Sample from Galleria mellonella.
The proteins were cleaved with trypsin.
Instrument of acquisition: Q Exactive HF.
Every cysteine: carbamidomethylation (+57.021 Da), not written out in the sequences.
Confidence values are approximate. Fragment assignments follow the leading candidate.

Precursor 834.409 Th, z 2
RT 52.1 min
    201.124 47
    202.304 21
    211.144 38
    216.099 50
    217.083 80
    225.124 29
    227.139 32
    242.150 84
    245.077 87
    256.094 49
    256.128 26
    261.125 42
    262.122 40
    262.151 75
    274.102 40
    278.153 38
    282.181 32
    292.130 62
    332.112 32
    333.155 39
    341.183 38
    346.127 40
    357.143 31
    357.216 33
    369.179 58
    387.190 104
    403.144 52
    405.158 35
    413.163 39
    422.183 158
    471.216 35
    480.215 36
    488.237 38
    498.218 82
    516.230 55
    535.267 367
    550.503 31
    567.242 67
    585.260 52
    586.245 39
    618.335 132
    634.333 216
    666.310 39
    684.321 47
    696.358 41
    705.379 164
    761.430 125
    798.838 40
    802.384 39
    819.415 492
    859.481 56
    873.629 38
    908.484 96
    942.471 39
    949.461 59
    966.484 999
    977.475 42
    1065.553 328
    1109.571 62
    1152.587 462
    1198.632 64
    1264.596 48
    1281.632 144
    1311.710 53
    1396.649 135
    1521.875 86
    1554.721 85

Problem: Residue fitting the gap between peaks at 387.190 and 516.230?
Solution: Here the gap is 129.040, a match for glutamate (E) with its residue mass of 129.043.

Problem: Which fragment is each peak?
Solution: 262.151 y2 +SR, 422.183 y3 +C, 535.267 y4 +L, 634.333 y5 +V, 705.379 y6 +A, 819.415 y7 +N, 966.484 y8 +F, 1065.553 y9 +V, 1152.587 y10 +S, 1281.632 y11 +E, 1396.649 y12 +D, 1554.721 y14 +GT, 387.190 b4, 516.230 b5 +E, 405.158 y3-NH3, 802.384 y7-NH3, 949.461 y8-NH3, 1264.596 y11-NH3, 369.179 b4-H2O, 498.218 b5-H2O, 684.321 b7-H2O, 488.237 a5, 217.083 internal-TD, 245.077 internal-DE, 256.094 internal-GTD-H2O, 274.102 internal-GTD, 332.112 internal-DES, 333.155 internal-FNA, 346.127 internal-TDE, 403.144 internal-GTDE

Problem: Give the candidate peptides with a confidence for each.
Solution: LGTDESVFNAVLCSR (99%)

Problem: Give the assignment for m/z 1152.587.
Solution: The peak at m/z 1152.587 is assigned to y10, which represents the last 10 residues (SVFNAVLCSR), charge 1+.

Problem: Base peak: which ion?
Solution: Ion: y8. m/z: 966.484. Corresponds to the last 8 residues (FNAVLCSR), charge 1+.